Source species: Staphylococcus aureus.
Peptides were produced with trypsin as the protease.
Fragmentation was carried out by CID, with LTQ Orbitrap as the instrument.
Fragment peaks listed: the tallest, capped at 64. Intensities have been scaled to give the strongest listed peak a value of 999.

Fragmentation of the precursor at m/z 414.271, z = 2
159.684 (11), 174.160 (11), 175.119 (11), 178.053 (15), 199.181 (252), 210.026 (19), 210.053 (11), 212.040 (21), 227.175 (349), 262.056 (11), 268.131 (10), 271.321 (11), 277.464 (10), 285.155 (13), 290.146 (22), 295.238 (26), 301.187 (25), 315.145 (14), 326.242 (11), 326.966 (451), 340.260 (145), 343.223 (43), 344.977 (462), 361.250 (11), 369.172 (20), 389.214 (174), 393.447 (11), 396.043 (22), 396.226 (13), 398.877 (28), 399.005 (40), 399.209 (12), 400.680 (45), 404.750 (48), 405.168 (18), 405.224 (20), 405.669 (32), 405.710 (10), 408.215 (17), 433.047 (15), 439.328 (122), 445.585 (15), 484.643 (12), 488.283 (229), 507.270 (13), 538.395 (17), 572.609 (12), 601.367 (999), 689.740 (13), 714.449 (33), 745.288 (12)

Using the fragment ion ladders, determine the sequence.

The neutral mass of the precursor (m/z 414.271, 2+) is 826.527 Da.

y ions read from the C-terminal end; the starting point is water plus a proton (19.018):
y1 175.119: +156.101 = R
y2 290.146: +115.027 = D
y3 389.214: +99.068 = V
y4 488.283: +99.069 = V
y5 601.367: +113.084 = L/I
y6 714.449: +113.082 = L/I
The gap from the last y ion to the whole peptide (MH+) is 113.09, which corresponds to L/I

With a proton (1.007) as the starting point, the b ladder from the N-terminus reads:
b2 227.175: +226.168 = possibly L/I + L/I
b3 340.260: +113.085 = L/I
b4 439.328: +99.068 = V
b5 538.395: +99.067 = V
Delta mass, final b ion to full peptide (MH+ minus water): 271.13 = possibly D + R (order not shown)

matched_peptide = ILLVVDR; calculated_mass = 826.528 Da. The masses do not tell L from I, so that choice is not read from the ladders.

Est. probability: 99%
Annotation:
175.119 y1 +R
290.146 y2 +D
389.214 y3 +V
488.283 y4 +V
601.367 y5 +L
301.187 y5(2+)
714.449 y6 +L
227.175 b2 +IL
340.260 b3 +L
439.328 b4 +V
538.395 b5 +V
199.181 a2
326.242 int(LLV)